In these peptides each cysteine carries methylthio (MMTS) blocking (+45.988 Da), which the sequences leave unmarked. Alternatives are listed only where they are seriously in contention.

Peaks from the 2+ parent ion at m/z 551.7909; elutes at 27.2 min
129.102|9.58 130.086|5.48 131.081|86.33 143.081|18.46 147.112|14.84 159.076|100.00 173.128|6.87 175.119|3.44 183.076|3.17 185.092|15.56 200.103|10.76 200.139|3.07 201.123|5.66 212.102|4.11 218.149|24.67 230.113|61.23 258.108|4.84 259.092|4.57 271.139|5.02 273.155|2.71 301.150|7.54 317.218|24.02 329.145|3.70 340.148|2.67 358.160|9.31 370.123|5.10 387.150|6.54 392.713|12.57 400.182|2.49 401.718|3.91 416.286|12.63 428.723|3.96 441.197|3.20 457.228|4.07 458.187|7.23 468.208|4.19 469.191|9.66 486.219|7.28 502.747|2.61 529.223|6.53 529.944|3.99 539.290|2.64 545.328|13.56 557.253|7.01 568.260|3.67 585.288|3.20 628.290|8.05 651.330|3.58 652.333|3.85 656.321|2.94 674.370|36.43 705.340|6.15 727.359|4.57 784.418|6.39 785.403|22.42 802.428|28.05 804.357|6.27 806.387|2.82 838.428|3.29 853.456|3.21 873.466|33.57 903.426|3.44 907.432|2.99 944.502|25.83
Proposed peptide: SAAAQEEVVAK
Assignment confidence: 99%
Modified residues: none | Chemical formula: C46H79N13O18 | Calculated monoisotopic mass: 1101.5666 Da | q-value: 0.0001 | Observed mass: 1101.567 Da | Residues the ladder does not order: S1-A2
Explained peaks: y(1) (147.11) | y(2) (218.15) | y(3) (317.22) | y(4) (416.29) | y(5) (545.33) | y(6) (674.37) | y(7) (802.43) | y(7)^2 (401.72) | y(8) (873.47) | y(9) (944.50) | b(2) (159.08) | b(3) (230.11) | b(4) (301.15) | y(1)-H2O (129.10) | y(1)-NH3 (130.09) | y(2)-H2O (200.14) | y(2)-NH3 (201.12) | y(7)-H2O (784.42) | y(7)-NH3 (785.40) | y(7)-H2O^2 (392.71) | y(8)-NH3^2 (428.72) | b(3)-H2O (212.10) | a(2) (131.08) | a(4) (273.16) | AA internal (143.08) | AQ internal (200.10) | QE internal (258.11) | EE internal (259.09) | AAQ internal (271.14) | AQE internal (329.15) | EEV-H2O internal (340.15) | EEV internal (358.16) | QEE internal (387.15) | AAQE internal (400.18) | EEVV internal (457.23) | AQEE internal (458.19) | QEEV internal (486.22)

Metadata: Sample species: Marchantia polymorpha. Protease: trypsin. Fragmentation: HCD; instrument: Orbitrap Exploris 480.